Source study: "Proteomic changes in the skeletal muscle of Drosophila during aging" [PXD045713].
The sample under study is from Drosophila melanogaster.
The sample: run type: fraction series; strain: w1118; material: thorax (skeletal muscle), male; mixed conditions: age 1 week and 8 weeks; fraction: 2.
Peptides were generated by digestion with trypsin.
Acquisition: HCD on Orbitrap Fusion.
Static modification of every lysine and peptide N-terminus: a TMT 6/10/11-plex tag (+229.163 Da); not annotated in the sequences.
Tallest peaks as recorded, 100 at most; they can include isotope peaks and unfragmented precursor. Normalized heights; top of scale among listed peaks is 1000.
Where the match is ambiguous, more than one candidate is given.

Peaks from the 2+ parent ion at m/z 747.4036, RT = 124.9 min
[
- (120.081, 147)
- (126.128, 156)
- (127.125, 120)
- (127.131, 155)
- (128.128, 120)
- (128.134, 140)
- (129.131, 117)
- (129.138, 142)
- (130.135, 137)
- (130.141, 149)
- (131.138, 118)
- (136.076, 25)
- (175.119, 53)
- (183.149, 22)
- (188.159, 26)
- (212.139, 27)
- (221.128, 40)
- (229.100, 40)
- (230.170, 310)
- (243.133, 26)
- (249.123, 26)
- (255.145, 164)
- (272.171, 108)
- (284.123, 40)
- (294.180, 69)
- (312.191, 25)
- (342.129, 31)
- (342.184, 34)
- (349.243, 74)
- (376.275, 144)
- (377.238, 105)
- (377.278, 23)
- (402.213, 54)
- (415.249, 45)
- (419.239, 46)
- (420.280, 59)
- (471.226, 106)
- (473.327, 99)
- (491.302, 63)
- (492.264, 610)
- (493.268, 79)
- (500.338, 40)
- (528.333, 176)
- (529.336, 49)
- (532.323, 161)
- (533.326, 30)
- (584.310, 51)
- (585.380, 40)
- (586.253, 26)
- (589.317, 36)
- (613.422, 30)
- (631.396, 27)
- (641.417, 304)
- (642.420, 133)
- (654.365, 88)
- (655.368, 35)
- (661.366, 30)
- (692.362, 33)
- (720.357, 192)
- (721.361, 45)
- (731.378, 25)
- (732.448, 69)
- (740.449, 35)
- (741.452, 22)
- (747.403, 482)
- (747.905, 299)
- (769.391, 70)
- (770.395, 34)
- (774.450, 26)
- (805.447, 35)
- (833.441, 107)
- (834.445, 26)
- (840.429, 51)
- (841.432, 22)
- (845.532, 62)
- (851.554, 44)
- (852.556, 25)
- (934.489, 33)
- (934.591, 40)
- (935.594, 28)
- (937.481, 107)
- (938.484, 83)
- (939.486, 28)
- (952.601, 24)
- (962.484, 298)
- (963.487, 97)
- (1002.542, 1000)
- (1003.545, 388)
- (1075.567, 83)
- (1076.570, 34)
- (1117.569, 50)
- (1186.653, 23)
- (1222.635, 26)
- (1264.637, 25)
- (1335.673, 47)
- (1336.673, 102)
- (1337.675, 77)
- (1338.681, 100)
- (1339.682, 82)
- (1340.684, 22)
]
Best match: FDPMIEIFPR (99%)
Molecular formula: C68[13C]4H109N14[15N]O17S
Error: -1.6 ppm
Organism: Drosophila melanogaster
Order not shown by the fragments: none
Fragment assignments: 120.081 is imm. F | 126.128 is reporter ion | 127.125 is reporter ion | 127.131 is reporter ion | 128.128 is reporter ion | 128.134 is reporter ion | 129.131 is reporter ion | 129.138 is reporter ion | 130.135 is reporter ion | 130.141 is reporter ion | 131.138 is reporter ion | 175.119 is y1 | 229.100 is int. PM | 230.170 is cleaved tag | 243.133 is int. IE | 255.145 is y2-NH3 | 272.171 is y2 | 342.184 is int. PMI | 349.243 is a1 | 377.238 is b1 | 402.213 is y3-NH3 | 419.239 is y3 | 471.226 is int. PMIE | 492.264 is b2 | 493.268 is b2 iso1 | 532.323 is y4 | 533.326 is y4 iso1 | 584.310 is int. PMIEI | 589.317 is b3 | 661.366 is y5 | 692.362 is a4 | 720.357 is b4 | 721.361 is b4 iso1 | 731.378 is int. PMIEIF | 747.403 is parent++ | 747.905 is parent++ iso1 | 774.450 is y6 | 805.447 is a5 | 833.441 is b5 | 834.445 is b5 iso1 | 934.489 is a6 | 962.484 is b6 | 963.487 is b6 iso1 | 1002.542 is y8 | 1003.545 is y8 iso1 | 1075.567 is b7 | 1076.570 is b7 iso1 | 1117.569 is y9 | 1222.635 is b8